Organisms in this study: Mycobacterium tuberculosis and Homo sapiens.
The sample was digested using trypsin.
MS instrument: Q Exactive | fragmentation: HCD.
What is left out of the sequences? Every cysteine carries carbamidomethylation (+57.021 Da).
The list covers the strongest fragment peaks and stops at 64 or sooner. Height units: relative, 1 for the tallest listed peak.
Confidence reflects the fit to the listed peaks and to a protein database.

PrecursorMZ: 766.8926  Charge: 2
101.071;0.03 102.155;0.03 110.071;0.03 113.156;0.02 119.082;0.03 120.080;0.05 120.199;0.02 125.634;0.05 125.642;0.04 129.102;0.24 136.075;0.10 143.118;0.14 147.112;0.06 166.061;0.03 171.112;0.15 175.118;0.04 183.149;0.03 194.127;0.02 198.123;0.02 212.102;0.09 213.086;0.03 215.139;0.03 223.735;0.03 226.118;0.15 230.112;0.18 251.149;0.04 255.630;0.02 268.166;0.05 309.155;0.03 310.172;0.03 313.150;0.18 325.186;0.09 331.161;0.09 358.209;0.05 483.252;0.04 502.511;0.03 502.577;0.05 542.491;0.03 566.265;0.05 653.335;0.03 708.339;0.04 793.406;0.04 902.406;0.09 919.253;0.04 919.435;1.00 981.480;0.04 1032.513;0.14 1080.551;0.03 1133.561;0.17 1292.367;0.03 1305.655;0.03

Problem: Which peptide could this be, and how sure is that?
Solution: AVTQTLPNAAYNNR (99%)

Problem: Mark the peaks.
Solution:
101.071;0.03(imm Q) 102.155;0.03(?) 110.071;0.03(?) 113.156;0.02(?) 119.082;0.03(?) 120.080;0.05(?) 120.199;0.02(?) 125.634;0.05(?) 125.642;0.04(?) 129.102;0.24(?) 136.075;0.10(imm Y) 143.118;0.14(a2) 147.112;0.06(?) 166.061;0.03(?) 171.112;0.15(b2) 175.118;0.04(y1) 183.149;0.03(?) 194.127;0.02(?) 198.123;0.02(?) 212.102;0.09(int(PN)) 213.086;0.03(?) 215.139;0.03(int(TL)) 223.735;0.03(?) 226.118;0.15(?) 230.112;0.18(int(TQ)) 251.149;0.04(?) 255.630;0.02(?) 268.166;0.05(?) 309.155;0.03(?) 310.172;0.03(?) 313.150;0.18(int(TQT-H2O)) 325.186;0.09(int(LPN)) 331.161;0.09(int(TQT)) 358.209;0.05(?) 483.252;0.04(b5-H2O) 502.511;0.03(?) 502.577;0.05(?) 542.491;0.03(?) 566.265;0.05(y4) 653.335;0.03(?) 708.339;0.04(y6) 793.406;0.04(?) 902.406;0.09(y8-NH3) 919.253;0.04(?) 919.435;1.00(y8) 981.480;0.04(?) 1032.513;0.14(y9) 1080.551;0.03(?) 1133.561;0.17(y10) 1292.367;0.03(?) 1305.655;0.03(?)

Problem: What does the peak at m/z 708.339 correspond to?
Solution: m/z 708.339 represents y6, namely the last 6 residues (AAYNNR), charge 1+.

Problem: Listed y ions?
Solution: y1, y4, y6, y8, y9 and y10.

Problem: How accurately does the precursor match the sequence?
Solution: The calculated m/z comes out at 766.8944, for an error of -2.4 ppm.

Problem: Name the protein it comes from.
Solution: Olfactomedin-4 (OLFM4, Q6UX06, Homo sapiens), residues 359 to 372.